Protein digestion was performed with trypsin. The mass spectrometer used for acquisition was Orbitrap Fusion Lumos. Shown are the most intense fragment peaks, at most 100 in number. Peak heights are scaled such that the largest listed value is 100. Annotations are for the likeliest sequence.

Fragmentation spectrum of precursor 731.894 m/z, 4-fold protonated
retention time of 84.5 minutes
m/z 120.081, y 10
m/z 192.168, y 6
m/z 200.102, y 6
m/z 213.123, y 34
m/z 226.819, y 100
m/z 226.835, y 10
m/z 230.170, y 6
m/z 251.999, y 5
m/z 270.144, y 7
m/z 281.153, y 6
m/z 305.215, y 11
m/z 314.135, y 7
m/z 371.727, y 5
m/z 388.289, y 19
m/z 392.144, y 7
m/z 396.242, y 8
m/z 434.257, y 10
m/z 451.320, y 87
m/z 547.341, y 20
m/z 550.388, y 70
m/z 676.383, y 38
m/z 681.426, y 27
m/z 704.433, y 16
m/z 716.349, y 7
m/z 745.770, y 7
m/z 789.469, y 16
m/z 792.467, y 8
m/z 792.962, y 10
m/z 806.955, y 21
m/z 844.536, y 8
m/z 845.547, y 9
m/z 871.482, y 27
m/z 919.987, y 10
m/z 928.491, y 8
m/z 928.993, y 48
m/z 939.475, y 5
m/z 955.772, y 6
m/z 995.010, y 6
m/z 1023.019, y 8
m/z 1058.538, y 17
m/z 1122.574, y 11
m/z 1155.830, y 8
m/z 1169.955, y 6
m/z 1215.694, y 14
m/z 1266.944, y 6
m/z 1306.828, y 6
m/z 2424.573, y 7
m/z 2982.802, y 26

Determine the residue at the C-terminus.
K, lysine.

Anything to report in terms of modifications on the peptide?
Affirmative: a TMTpro tag on the N-terminus, a TMTpro tag on K7, deamidation on N10 and a TMTpro tag on K17.

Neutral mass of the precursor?
Mass (neutral) 2923.547 Da, computed as (m/z − 1.00728) × 4.

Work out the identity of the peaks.
m/z 451.320: y1
m/z 550.388: y2
m/z 681.426: y3
m/z 434.257: b1
m/z 547.341: b2
m/z 676.383: b3
m/z 789.469: b4
m/z 806.955: b8^2
m/z 871.482: b9^2
m/z 928.993: b10^2
m/z 1023.019: b12^2
m/z 1058.538: b13^2
m/z 1122.574: b14^2
m/z 792.467: y4-17
m/z 995.010: y12-18^2
m/z 919.987: b10-18^2
m/z 200.102: internal-AQ
m/z 392.144: internal-FEN[Deamidated]
m/z 120.081: imm(F)
m/z 305.215: whole tag

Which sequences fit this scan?
1. [TMTpro]-EIELEDK[TMTpro]FEN[Deamidated]MGAQMVK[TMTpro] (prob. 0.95)

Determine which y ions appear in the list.
y1, y2 and y3.

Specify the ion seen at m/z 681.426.
You are looking at y3 at m/z 681.426, which corresponds to the last 3 residues (MVK), charge 1+.